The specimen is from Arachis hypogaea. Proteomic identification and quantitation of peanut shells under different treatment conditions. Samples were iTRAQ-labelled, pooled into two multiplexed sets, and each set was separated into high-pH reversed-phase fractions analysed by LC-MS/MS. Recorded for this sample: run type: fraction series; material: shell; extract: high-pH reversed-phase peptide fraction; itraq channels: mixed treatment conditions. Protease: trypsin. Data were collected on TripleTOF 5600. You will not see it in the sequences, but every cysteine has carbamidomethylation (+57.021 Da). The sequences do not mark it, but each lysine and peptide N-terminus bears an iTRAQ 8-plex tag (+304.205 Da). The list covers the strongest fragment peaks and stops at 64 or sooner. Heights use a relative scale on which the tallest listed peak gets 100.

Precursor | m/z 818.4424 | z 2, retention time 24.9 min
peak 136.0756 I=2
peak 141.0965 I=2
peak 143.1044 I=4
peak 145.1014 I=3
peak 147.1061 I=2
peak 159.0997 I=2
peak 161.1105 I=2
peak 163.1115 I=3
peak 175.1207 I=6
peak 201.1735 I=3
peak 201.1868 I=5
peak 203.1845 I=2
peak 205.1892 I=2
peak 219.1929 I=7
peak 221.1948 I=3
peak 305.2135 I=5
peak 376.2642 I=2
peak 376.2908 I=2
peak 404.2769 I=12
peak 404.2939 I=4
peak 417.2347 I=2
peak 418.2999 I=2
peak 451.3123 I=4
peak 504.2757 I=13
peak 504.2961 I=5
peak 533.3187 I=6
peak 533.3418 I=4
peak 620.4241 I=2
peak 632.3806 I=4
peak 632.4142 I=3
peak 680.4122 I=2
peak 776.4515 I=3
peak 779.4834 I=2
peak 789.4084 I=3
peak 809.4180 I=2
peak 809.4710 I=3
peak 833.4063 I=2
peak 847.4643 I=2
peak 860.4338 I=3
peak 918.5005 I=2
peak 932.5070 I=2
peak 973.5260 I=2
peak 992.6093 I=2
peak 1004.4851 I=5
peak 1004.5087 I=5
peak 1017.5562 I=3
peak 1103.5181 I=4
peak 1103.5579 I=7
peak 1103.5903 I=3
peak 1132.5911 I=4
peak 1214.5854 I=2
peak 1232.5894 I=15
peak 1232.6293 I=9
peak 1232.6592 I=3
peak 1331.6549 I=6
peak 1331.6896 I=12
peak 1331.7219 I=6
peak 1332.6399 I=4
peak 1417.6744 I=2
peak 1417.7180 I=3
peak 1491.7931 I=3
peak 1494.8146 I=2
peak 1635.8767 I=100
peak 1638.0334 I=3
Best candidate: VEVGSAAVDSLER
Probability correct: 99%
Modifications: only the fixed ones; Precursor error: -4.9 ppm; Matched intensity: 52%; Bond coverage: 7 of 12; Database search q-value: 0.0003; Neutral mass: 1634.870 Da; Order not shown by the fragments: G4-S5, A7-D9, S10-E12
Marked peaks: y1 (175.12), cleaved tag (305.21), a1 (376.29), b1 (404.28), y4 (504.28), b2 (533.32), b3 (632.38), b5 (776.45), y7 (789.41), y8 (860.43), y10 (1004.51), y11 (1103.56), y12-18 (1214.59), y12 (1232.63), precursor (1635.88)